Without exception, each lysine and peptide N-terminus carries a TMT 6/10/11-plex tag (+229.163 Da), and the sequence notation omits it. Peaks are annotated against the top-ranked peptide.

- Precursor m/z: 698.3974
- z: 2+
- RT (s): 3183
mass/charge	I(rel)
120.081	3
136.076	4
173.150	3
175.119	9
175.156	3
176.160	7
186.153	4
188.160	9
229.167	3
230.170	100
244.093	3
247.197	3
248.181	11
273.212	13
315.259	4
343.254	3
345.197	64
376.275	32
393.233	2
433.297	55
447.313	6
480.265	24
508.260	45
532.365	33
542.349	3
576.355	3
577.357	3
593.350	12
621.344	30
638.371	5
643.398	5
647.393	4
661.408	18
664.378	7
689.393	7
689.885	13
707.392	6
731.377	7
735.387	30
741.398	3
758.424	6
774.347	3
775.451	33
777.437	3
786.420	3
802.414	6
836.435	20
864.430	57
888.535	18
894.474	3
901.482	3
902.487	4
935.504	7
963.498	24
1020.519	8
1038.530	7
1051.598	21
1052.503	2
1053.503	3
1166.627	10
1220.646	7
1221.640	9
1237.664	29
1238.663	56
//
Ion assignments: imm Y = 136.08, whole tag = 230.17, int NE = 244.09, b1 = 345.20, y1 = 376.28, y2 = 433.30, a2 = 480.27, b2 = 508.26, y3 = 532.37, a3 = 593.35, b3 = 621.34, y4-18 = 643.40, y4 = 661.41, precursor-18^2 = 689.39, precursor-17^2 = 689.89, a4 = 707.39, b4 = 735.39, y5-17 = 758.42, y5 = 775.45, a5 = 836.44, b5 = 864.43, y6 = 888.54, a6 = 935.50, b6 = 963.50, b7 = 1020.52, y7 = 1051.60
Proposed sequence: DYLNEVGK (99%)
Molecular formula: C57[13C]8H104N12[15N]2O19
Monoisotopic mass: 1394.7811 Da
Precursor error: -0.6 ppm
Explained intensity: 72%
Bonds covered: 7 of 7
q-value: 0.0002
Species: Drosophila melanogaster

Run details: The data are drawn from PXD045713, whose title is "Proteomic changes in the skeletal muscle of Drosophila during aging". This one is from Drosophila melanogaster. Digestion of the proteins employed trypsin. MS2 spectra: HCD, acquired on Orbitrap Fusion.